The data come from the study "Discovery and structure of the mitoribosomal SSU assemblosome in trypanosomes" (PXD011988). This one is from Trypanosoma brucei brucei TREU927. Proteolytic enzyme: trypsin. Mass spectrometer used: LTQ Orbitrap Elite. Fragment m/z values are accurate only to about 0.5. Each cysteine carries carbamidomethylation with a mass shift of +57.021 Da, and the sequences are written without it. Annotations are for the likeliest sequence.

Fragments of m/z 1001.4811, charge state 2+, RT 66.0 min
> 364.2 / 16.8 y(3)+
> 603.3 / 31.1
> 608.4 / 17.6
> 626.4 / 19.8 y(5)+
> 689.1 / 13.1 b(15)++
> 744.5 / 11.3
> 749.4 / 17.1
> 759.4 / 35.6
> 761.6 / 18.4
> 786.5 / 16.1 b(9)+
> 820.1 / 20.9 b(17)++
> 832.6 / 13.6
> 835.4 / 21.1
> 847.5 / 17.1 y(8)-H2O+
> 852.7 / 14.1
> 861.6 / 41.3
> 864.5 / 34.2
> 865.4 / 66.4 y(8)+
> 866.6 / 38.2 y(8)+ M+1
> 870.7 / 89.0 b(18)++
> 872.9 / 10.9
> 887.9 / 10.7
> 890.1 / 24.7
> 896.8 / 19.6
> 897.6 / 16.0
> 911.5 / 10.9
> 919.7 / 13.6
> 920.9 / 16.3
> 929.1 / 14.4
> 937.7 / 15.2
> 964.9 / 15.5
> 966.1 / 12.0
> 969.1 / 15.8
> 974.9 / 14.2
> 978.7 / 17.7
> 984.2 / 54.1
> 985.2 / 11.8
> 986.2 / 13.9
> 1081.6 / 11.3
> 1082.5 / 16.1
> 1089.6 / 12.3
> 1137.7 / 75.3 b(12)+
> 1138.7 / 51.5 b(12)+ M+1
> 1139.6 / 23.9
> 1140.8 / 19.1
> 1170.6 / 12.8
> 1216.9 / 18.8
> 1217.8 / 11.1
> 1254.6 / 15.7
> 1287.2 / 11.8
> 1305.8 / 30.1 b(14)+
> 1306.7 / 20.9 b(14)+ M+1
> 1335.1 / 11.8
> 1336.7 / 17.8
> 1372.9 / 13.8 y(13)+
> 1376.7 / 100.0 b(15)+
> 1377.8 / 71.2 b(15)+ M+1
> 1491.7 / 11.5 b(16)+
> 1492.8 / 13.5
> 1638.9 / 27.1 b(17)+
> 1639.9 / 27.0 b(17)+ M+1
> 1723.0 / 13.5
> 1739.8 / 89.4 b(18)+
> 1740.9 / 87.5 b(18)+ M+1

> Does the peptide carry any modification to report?
No.

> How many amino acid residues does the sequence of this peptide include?
Residue count: 20.

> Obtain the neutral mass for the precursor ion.
Taking the proton mass 1.00728 off the m/z and then multiplying by 2 gives 2000.948 Da.

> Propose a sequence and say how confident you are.
DATAEAAGVTHIPAADFTPF (firm)